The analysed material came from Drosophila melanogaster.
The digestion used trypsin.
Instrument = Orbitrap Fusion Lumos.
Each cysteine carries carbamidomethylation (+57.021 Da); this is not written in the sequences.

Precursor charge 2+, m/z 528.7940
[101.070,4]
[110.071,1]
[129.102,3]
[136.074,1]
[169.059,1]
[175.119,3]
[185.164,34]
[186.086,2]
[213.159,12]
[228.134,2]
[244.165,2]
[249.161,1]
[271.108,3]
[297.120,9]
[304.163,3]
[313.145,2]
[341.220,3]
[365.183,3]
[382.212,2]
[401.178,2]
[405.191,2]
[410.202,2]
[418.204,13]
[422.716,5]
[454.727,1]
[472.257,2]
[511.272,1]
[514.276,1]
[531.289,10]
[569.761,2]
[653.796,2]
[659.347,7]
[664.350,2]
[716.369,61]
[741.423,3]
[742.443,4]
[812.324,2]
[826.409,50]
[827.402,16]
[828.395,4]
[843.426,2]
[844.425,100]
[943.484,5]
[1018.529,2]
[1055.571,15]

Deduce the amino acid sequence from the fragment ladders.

A neutral mass of 1055.573 Da follows from the precursor at m/z 528.7940 with charge 2+.

Here is the y series, read from the C-terminus and starting from water plus a proton (19.018):
y1 175.119: +156.101 = R
y2 304.163: +129.044 = E
y3 418.204: +114.041 = N
y4 531.289: +113.085 = L/I
y5 659.347: +128.058 = Q
y6 716.369: +57.022 = G
y7 844.425: +128.056 = Q
y8 943.484: +99.059 = V
Remainder from the last y ion to MH+: 113.10 = L/I

Here is the b series, read from the N-terminus and starting from a proton (1.007):
b2 213.159: +212.152 = a gap that fits L/I + V (order open)
b3 341.220: +128.061 = Q

Answer: the peptide is LVQGQLNER, with calculated mass 1055.572 Da. Telling L from I takes more than these masses.

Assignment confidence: 99%
Fragment ions:
844.425,y7
716.369,y6
826.409,y7-H2O
185.164,a2
827.402,y7-NH3
418.204,y3
213.159,b2
531.289,y4
659.347,y5
422.716,y7++
943.484,y8
101.070,Imm-Q
304.163,y2
341.220,b3
175.119,y1
401.178,y3-NH3
228.134,int. VQ
186.086,int. QG
472.257,y8++